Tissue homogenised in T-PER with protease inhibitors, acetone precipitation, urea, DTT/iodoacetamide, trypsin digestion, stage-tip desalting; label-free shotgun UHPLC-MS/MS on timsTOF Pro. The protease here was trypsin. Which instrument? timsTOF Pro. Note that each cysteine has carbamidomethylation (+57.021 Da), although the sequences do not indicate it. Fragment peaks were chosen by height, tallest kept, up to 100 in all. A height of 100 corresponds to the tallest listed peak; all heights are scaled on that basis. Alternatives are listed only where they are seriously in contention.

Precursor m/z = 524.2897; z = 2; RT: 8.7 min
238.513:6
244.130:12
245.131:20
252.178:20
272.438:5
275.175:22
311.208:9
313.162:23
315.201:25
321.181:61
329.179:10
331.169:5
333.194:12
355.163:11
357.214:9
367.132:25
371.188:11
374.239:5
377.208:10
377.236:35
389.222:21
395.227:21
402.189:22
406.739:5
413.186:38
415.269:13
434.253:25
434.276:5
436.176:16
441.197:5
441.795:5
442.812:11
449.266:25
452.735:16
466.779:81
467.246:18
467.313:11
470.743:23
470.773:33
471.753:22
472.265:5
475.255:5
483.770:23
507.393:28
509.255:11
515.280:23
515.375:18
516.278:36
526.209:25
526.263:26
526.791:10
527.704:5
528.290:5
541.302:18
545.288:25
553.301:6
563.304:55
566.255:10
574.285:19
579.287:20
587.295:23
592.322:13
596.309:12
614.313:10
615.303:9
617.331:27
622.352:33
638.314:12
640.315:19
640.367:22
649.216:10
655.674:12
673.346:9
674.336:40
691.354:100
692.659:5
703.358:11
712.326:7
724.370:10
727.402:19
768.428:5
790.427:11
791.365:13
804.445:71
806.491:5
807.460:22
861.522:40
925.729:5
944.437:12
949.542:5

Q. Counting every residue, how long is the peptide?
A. Length: 9 residues.

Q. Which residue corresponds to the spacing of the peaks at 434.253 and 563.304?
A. The residue mass of glutamate (E) is 129.043, which matches the gap of 129.051.

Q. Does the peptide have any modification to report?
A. No.

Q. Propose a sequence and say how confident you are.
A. DKIQEISSK (confidence 0.99)

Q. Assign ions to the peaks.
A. y3 321.181; y4 434.253; y5 563.304; y6 691.354; y7 804.445; y8(2+) 466.779; b2 244.130; b3 357.214; b5 614.313; b6 727.402; y5-H2O 545.288; y6-H2O 673.346; y6-NH3 674.336; b5-H2O 596.309; parent-H2O(2+) 515.280

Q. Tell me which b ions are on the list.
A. b2, b3, b5 and b6.

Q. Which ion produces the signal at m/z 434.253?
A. The peak at m/z 434.253 is the ion y4, which here means the last 4 residues (ISSK), charge 1+.

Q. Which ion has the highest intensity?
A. m/z 691.354, ion y6, the last 6 residues (QEISSK), charge 1+.

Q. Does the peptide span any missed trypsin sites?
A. 1 skipped, after K2.